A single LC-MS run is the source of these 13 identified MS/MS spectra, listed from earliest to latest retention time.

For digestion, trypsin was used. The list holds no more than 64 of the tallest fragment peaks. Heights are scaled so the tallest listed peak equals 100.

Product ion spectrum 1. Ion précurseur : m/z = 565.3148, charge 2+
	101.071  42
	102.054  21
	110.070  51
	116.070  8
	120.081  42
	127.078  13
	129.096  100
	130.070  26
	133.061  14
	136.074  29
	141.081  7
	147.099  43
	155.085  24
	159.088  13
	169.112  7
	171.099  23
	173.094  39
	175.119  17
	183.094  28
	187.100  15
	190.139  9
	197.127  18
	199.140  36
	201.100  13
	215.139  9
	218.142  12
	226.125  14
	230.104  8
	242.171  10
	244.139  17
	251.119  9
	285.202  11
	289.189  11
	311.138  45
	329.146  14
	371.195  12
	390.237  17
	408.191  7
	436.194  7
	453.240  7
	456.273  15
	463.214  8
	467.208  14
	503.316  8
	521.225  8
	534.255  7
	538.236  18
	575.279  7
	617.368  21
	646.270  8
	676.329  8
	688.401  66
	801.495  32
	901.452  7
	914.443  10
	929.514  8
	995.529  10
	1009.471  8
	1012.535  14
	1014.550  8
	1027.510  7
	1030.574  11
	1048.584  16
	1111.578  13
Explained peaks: 289.189 y3; 390.237 y4; 503.316 y5; 617.368 y6; 688.401 y7; 801.495 y8; 329.146 b3; 456.273 y9-H2O^2; 311.138 b3-H2O; 102.054 a1; 173.094 a2; 101.071 imm Q
Potential peptides:
1) EAQIANITAAK, probability 99%

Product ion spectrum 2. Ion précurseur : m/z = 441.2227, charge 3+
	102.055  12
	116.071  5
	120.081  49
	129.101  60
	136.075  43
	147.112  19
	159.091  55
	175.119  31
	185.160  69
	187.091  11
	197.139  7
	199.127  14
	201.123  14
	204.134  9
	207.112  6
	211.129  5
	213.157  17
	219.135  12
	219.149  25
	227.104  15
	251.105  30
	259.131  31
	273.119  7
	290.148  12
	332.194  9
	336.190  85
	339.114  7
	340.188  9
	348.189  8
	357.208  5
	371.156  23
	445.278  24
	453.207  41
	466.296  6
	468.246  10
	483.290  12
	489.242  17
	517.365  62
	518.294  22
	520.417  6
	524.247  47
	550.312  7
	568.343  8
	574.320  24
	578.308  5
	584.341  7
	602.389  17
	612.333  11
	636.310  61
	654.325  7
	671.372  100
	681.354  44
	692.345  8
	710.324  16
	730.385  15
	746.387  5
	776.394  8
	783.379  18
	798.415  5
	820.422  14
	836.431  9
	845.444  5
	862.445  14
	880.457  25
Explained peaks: 175.119 y1; 290.148 y2; 453.207 y3; 524.247 y4; 710.324 y5; 483.290 b5; 612.333 b6; 798.415 b7; 273.119 y2-NH3; 584.341 a6; 371.156 internal PSGE; 102.055 imm E; 136.075 imm Y; 159.091 imm W
Potential peptides:
1) KLPSGEWAYDR, probability 99%

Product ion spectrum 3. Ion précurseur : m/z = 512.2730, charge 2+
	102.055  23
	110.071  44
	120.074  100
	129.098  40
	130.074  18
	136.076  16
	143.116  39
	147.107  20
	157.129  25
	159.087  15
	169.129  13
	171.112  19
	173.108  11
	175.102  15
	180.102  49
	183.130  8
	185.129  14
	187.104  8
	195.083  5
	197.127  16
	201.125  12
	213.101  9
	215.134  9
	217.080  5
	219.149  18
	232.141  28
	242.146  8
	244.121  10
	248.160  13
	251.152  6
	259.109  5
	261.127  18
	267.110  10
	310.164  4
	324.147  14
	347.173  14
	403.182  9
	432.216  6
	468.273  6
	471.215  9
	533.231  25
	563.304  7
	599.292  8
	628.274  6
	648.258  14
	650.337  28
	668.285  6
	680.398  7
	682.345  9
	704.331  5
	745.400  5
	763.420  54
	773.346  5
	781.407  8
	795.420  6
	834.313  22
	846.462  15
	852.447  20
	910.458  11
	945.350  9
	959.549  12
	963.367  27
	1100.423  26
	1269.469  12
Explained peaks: 248.160 y2; 563.304 y5; 650.337 y6; 763.420 y7; 910.458 y8; 261.127 b2; 846.462 y8-CH4SO; 197.127 b2-CH4SO
Potential peptides:
1) LM(ox)LSSDITK, probability 90%

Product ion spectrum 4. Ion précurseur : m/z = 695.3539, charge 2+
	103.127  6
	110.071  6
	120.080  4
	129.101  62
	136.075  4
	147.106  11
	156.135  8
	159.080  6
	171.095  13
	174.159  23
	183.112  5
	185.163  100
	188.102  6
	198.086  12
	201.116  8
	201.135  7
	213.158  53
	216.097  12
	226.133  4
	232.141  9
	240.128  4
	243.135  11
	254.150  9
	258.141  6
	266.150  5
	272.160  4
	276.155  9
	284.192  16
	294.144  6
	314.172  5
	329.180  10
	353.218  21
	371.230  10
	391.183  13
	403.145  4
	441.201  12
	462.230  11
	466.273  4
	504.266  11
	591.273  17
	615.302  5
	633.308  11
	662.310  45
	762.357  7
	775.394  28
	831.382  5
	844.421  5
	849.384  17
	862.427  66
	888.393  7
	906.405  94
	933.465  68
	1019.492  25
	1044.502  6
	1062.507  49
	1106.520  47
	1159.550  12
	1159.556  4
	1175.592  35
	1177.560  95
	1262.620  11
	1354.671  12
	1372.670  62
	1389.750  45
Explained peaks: 276.155 y2; 391.183 y3; 504.266 y4; 633.308 y5; 762.357 y6; 849.384 y7; 906.405 y8; 1019.492 y9; 1106.520 y10; 1177.560 y11; 213.158 b2; 371.230 b4; 129.101 y1-H2O; 615.302 y5-H2O; 888.393 y8-H2O; 1159.550 y11-H2O; 353.218 b4-H2O; 185.163 a2; 243.135 internal EL; 254.150 internal IAS-H2O; 272.160 internal IAS; 403.145 internal GSEE
Potential peptides:
1) VIASIGSEELDEK, probability 90%
Likely co-fragmented peptide: QSLEASLAETEGR, charge 2, m/z 695.84; its peaks: 216.097 b2; 232.141 y2; 329.180 b3; 462.230 y4; 591.273 y5; 662.310 y6; 775.394 y7; 862.427 y8; 933.465 y9; 1062.507 y10; 1175.592 y11; 1262.620 y12

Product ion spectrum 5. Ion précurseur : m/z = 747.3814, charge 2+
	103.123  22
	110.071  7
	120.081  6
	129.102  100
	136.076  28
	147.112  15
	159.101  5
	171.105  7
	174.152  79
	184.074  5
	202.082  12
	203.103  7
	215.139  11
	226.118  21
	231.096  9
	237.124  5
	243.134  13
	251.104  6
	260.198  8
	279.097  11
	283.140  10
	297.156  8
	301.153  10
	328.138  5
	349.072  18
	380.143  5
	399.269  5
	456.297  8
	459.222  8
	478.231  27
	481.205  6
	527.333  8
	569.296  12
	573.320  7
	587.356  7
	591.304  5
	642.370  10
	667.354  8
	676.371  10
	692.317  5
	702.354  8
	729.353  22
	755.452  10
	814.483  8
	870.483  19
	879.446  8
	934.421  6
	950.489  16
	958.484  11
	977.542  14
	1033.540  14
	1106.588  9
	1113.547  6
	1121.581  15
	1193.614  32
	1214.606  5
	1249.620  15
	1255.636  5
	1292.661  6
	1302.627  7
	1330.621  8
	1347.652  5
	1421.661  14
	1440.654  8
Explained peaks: 147.112 y1; 260.198 y2; 587.356 y5; 814.483 y7; 977.542 y8; 1106.588 y9; 1193.614 y10; 1292.661 y11; 202.082 b2; 301.153 b3; 1347.652 b12; 129.102 y1-H2O; 184.074 b2-H2O; 283.140 b3-H2O; 1330.621 b12-NH3; 380.143 internal SEY; 136.076 imm Y
Potential peptides:
1) NSVSEYNINNVIK, probability 99%

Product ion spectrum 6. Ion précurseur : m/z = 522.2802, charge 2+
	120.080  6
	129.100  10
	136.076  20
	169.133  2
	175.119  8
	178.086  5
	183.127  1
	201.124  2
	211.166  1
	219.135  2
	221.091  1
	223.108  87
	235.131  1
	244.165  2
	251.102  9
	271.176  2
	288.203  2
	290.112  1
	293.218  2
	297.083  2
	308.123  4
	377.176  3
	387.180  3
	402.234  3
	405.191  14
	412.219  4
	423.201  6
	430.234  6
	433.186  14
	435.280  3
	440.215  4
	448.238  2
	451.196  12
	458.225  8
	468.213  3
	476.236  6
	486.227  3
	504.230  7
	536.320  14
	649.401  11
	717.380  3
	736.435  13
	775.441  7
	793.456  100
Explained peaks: 175.119 y1; 288.203 y2; 536.320 y4; 649.401 y5; 736.435 y6; 793.456 y7; 251.102 b2; 308.123 b3; 271.176 y2-NH3; 775.441 y7-H2O; 290.112 b3-H2O; 223.108 a2; 201.124 internal SL; 221.091 internal YG; 120.080 imm F; 136.076 imm Y
Potential peptides:
1) SYGSLTFLR, probability 99%

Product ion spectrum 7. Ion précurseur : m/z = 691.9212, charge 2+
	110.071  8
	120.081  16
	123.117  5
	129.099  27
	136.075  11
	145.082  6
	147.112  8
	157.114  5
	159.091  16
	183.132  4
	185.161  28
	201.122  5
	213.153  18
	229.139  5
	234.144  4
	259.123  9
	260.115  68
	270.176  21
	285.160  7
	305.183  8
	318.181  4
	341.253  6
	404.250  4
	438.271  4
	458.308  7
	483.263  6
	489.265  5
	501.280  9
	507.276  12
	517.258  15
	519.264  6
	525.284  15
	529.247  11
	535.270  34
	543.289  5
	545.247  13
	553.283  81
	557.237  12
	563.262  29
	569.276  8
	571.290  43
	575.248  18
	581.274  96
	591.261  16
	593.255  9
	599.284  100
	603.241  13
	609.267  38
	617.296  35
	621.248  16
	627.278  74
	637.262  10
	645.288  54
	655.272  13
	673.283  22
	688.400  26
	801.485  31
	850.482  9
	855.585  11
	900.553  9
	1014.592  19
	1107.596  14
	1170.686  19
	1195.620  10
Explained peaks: 147.112 y1; 234.144 y2; 305.183 y3; 404.250 y4; 688.400 y7; 801.485 y8; 900.553 y9; 1014.592 y10; 1170.686 y12; 185.161 a2
Potential peptides:
1) VLGVNVLGNLVASK, probability 90%

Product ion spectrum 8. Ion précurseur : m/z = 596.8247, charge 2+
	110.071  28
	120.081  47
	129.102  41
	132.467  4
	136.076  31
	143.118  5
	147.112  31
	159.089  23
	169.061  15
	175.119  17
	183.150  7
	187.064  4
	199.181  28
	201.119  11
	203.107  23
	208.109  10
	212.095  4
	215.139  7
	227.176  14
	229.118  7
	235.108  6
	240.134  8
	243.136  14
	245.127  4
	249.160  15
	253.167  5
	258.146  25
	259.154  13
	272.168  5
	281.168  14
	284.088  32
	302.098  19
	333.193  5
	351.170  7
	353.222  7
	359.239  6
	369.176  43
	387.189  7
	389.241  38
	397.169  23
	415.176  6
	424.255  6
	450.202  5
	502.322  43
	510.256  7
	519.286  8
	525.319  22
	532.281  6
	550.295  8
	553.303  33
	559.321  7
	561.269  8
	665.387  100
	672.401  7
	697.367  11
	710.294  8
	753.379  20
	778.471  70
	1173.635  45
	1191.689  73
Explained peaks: 147.112 y1; 389.241 y3; 502.322 y4; 665.387 y5; 333.193 y5^2; 778.471 y6; 302.098 b3; 415.176 b4; 129.102 y1-H2O; 258.146 y2-H2O; 169.061 b2-H2O; 284.088 b3-H2O; 397.169 b4-H2O; 510.256 b5-H2O; 387.189 a4; 136.076 imm Y
Potential peptides:
1) EGDLLYLLEK, probability 99%

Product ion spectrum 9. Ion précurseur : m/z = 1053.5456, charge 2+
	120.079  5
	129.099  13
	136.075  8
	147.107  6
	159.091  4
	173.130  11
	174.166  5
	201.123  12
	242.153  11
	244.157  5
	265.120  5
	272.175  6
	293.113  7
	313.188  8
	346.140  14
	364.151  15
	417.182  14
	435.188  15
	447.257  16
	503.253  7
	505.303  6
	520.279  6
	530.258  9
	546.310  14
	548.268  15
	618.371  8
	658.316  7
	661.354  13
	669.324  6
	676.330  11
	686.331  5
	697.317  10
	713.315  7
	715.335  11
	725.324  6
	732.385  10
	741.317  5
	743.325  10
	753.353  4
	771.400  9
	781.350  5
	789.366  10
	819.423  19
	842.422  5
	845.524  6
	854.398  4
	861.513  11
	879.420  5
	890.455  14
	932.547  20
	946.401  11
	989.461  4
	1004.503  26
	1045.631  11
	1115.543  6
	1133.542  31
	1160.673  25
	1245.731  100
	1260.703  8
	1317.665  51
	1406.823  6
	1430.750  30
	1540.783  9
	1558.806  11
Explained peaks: 447.257 y4; 661.354 y6; 732.385 y7; 819.423 y8; 890.455 y9; 1004.503 y10; 1133.542 y11; 1317.665 y13; 1430.750 y14; 1558.806 y15; 293.113 b2; 364.151 b3; 435.188 b4; 548.268 b5; 676.330 b6; 1115.543 y11-H2O; 1540.783 y15-H2O; 346.140 b3-H2O; 417.182 b4-H2O; 530.258 b5-H2O; 658.316 b6-H2O; 771.400 b7-H2O; 265.120 a2; 520.279 a5; 313.188 internal ALQ; 136.075 imm Y
Potential peptides:
1) EYAALQLALENASADVSNVK, probability 90%

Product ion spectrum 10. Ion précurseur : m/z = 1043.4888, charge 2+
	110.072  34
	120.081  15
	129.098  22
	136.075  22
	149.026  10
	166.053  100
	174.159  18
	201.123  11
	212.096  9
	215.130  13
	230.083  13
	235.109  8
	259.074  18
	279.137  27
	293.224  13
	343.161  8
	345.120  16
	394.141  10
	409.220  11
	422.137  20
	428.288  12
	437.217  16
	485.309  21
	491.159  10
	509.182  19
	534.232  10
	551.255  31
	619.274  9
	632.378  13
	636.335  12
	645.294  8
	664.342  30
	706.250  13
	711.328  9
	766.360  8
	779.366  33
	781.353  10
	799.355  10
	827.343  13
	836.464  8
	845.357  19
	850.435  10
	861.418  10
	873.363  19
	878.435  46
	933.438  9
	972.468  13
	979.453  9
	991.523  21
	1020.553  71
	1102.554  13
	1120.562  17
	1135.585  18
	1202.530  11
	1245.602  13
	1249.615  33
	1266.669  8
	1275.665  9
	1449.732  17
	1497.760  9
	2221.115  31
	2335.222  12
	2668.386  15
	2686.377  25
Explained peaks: 428.288 y4; 485.309 y5; 632.378 y6; 836.464 y8; 1020.553 y10; 1135.585 y11; 1249.615 y12; 1449.732 y14; 259.074 b2; 422.137 b3; 201.123 y2-NH3; 979.453 y18-NH3^2; 491.159 b4-H2O; 706.250 b6-H2O; 394.141 a3; 343.161 internal IND; 120.081 imm F; 136.075 imm Y
Potential peptides:
1) (pyro)-QM(ox)YSQSINDPSGFFGPLAK, probability 90%

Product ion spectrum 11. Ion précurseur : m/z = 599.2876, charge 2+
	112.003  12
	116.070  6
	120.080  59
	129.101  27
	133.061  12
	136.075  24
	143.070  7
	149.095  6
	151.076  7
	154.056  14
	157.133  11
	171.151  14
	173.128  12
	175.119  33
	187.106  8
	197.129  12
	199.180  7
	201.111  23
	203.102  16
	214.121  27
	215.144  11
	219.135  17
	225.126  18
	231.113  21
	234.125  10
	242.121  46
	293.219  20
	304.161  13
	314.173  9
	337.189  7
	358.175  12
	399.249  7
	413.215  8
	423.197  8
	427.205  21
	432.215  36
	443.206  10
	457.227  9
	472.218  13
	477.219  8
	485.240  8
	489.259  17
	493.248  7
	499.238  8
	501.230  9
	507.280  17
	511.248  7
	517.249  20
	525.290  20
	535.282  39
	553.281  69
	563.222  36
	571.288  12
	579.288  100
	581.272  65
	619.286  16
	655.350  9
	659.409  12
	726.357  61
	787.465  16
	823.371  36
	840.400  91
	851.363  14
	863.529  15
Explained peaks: 175.119 y1; 304.161 y2; 432.215 y3; 579.288 y4; 726.357 y5; 840.400 y6; 358.175 b3; 472.218 b4; 619.286 b5; 823.371 y6-NH3; 231.113 a2; 120.080 imm F
Potential peptides:
1) (pyro)-QFVNFFQER, probability 99%

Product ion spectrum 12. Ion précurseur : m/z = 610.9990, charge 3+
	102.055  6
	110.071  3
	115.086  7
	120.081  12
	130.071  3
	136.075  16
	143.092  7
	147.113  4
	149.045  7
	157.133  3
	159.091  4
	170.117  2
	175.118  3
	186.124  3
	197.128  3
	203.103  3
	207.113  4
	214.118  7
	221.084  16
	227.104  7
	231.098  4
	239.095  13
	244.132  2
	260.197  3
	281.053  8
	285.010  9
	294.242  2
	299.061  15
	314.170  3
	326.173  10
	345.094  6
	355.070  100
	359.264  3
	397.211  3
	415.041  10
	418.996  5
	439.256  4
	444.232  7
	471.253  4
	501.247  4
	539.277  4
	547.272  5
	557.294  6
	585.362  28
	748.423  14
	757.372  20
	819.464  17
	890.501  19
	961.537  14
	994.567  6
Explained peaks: 147.113 y1; 260.197 y2; 359.264 y3; 585.362 y5; 748.423 y6; 819.464 y7; 890.501 y8; 961.537 y9; 231.098 b2; 557.294 b5; 757.372 b7; 203.103 a2; 214.118 internal AAA; 314.170 internal LAE; 326.173 internal PEV; 439.256 internal PEVL; 102.055 imm E; 136.075 imm Y
Potential peptides:
1) TENVLAEIAAAYPEVLK, probability 99%

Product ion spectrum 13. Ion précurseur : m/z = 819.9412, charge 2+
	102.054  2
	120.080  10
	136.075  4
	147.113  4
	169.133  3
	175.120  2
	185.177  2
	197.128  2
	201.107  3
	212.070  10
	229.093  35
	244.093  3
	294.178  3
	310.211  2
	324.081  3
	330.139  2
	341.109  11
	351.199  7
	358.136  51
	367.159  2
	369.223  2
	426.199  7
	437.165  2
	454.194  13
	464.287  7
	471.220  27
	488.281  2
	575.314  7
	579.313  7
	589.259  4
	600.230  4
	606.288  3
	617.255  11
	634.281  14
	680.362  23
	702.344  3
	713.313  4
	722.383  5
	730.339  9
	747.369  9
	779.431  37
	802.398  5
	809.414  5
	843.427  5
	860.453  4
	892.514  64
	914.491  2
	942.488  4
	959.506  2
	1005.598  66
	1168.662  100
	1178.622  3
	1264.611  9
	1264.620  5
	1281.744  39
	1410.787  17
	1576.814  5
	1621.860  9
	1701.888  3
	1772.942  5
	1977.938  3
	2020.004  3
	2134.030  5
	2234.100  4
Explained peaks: 147.113 y1; 294.178 y2; 351.199 y3; 464.287 y4; 579.313 y5; 680.362 y6; 779.431 y7; 892.514 y8; 1005.598 y9; 1168.662 y10; 1281.744 y11; 1410.787 y12; 229.093 b2; 358.136 b3; 471.220 b4; 634.281 b5; 747.369 b6; 860.453 b7; 341.109 b3-NH3; 454.194 b4-NH3; 617.255 b5-NH3; 730.339 b6-NH3; 843.427 b7-NH3; 942.488 b8-NH3; 330.139 a3; 606.288 a5; 244.093 internal NE; 102.054 imm E; 120.080 imm F; 136.075 imm Y
Potential peptides:
1) NNELYILVTDLGFK, probability 99%